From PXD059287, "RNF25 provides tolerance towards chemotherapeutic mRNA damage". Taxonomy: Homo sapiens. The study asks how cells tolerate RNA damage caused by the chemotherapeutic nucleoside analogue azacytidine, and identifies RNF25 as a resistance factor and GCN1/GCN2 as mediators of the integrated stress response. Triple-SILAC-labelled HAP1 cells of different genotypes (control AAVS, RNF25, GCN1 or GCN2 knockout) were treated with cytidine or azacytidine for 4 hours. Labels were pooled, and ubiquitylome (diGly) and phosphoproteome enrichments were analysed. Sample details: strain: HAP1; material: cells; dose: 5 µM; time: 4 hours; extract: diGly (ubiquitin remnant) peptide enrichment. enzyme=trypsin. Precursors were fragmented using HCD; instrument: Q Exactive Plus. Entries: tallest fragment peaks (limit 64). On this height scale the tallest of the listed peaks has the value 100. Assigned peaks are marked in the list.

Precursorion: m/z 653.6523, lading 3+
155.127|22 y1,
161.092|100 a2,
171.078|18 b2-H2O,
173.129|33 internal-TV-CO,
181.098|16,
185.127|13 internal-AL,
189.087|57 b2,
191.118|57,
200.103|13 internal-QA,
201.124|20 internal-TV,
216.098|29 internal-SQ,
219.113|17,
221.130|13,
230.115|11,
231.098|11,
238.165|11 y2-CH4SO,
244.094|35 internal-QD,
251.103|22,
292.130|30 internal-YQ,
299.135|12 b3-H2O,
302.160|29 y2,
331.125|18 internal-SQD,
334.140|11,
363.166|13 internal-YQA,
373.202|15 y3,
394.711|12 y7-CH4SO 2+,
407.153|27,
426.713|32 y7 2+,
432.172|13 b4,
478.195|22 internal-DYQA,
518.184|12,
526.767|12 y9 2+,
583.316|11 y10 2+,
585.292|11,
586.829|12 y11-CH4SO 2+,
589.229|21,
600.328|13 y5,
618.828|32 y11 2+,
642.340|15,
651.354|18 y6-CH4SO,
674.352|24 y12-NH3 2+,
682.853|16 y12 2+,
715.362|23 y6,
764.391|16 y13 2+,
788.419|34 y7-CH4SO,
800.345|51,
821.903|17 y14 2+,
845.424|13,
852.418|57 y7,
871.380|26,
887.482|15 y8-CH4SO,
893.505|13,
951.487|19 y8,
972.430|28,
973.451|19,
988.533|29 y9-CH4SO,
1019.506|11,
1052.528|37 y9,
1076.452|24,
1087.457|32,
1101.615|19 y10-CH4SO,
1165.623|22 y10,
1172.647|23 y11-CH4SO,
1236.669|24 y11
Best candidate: TSQDYQALTVHDNLAM[Oxidation]K[Label:13C(6)15N(2)] (almost certain)
PTMs: oxidation on M16 and a heavy SILAC label on K17; Chemical formula: C76[13C]6H131N21[15N]2O30S; Theoretical neutral mass: 1957.9295 Da; Cleavages seen: 14 of 16; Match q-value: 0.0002; Protein match: Condensin complex subunit 3 (NCAPG, Q9BPX3); Taxon: Homo sapiens; Precursor neutral mass: 1957.935 Da